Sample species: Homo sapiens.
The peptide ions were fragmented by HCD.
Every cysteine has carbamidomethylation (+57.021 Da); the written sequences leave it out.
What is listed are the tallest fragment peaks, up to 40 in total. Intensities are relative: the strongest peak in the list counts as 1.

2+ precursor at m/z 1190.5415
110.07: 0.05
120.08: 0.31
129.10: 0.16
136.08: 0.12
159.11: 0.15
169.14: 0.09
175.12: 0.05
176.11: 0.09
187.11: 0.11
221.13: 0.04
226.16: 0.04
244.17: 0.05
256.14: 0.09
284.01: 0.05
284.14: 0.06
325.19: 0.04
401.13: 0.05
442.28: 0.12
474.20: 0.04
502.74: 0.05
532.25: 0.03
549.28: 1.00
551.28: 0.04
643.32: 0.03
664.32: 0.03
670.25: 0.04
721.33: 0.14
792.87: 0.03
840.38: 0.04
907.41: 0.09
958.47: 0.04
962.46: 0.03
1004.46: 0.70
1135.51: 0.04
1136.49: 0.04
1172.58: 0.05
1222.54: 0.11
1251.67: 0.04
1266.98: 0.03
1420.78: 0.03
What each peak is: 175.12 (y1); 549.28 (y4); 721.33 (y6); 907.41 (y7); 1004.46 (y8); 1135.51 (y9); 1222.54 (y10); 532.25 (y4-NH3); 244.17 (a2); 159.11 (internal SV-CO); 187.11 (internal SV); 256.14 (internal PW-CO); 284.14 (internal PW); 136.08 (imm Y)
Candidate: [Acetyl]-TKSVVCPICASMPWGDPNYR 0.90
PTMs: acetylation on the N-terminus; Formula: C103H158N28O31S3; Calculated mass: 2379.0810 Da; Mass error: -5.3 ppm; Taxon: Homo sapiens; Neutral mass: 2379.068 Da